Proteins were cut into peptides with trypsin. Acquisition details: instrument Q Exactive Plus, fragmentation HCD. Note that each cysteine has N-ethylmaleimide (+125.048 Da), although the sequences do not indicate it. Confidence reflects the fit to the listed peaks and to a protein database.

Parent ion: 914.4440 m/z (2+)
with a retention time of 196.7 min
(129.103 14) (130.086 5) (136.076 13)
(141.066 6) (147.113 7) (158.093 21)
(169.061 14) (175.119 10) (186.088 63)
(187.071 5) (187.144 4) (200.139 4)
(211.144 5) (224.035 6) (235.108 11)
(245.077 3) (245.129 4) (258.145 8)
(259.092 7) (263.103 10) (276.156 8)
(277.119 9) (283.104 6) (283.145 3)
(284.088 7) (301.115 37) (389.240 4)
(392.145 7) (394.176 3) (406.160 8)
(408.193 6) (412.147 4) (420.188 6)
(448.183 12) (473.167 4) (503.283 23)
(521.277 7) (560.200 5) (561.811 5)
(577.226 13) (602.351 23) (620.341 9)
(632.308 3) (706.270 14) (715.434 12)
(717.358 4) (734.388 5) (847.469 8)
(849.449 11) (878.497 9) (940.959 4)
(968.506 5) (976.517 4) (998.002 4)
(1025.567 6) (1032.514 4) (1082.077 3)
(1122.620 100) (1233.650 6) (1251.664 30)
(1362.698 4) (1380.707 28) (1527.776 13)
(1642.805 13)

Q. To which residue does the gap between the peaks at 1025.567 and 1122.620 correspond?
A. It works out to 97.053, which fits proline (P) (residue mass 97.053).

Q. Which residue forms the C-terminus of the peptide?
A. Lysine (K).

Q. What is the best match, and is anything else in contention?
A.
1. NADFEEPFYIVNIEK, 0.99

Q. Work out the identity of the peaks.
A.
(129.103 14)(y1-H2O) (130.086 5)(y1-NH3) (136.076 13)(imm(Y))
(141.066 6)(n/a) (147.113 7)(y1) (158.093 21)(a2)
(169.061 14)(b2-NH3) (175.119 10)(n/a) (186.088 63)(b2)
(187.071 5)(int AD) (187.144 4)(n/a) (200.139 4)(n/a)
(211.144 5)(n/a) (224.035 6)(n/a) (235.108 11)(int DF-CO)
(245.077 3)(n/a) (245.129 4)(int PF) (258.145 8)(y2-H2O)
(259.092 7)(int EE) (263.103 10)(int DF) (276.156 8)(y2)
(277.119 9)(int FE) (283.104 6)(b3-H2O) (283.145 3)(n/a)
(284.088 7)(b3-NH3) (301.115 37)(b3) (389.240 4)(y3)
(392.145 7)(int DFE) (394.176 3)(n/a) (406.160 8)(int FEE)
(408.193 6)(int PFY) (412.147 4)(n/a) (420.188 6)(a4)
(448.183 12)(b4) (473.167 4)(n/a) (503.283 23)(y4)
(521.277 7)(int PFYI) (560.200 5)(b5-NH3) (561.811 5)(y9 2+)
(577.226 13)(b5) (602.351 23)(y5) (620.341 9)(int PFYIV)
(632.308 3)(n/a) (706.270 14)(b6) (715.434 12)(y6)
(717.358 4)(n/a) (734.388 5)(int PFYIVN) (847.469 8)(n/a)
(849.449 11)(n/a) (878.497 9)(y7) (940.959 4)(n/a)
(968.506 5)(n/a) (976.517 4)(n/a) (998.002 4)(n/a)
(1025.567 6)(y8) (1032.514 4)(n/a) (1082.077 3)(n/a)
(1122.620 100)(y9) (1233.650 6)(y10-H2O) (1251.664 30)(y10)
(1362.698 4)(y11-H2O) (1380.707 28)(y11) (1527.776 13)(y12)
(1642.805 13)(y13)

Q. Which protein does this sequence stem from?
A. Uncharacterized protein DmX (Rbcn-3A, Q24593), residues 1067 to 1081.

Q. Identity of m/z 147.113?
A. m/z 147.113 is identified as y1, representing the last residue (K), charge 1+.

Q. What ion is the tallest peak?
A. m/z 1122.620 is identified as y9, representing the last 9 residues (PFYIVNIEK), charge 1+.

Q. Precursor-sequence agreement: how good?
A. The expected m/z is 914.4436, making the error +0.4 ppm.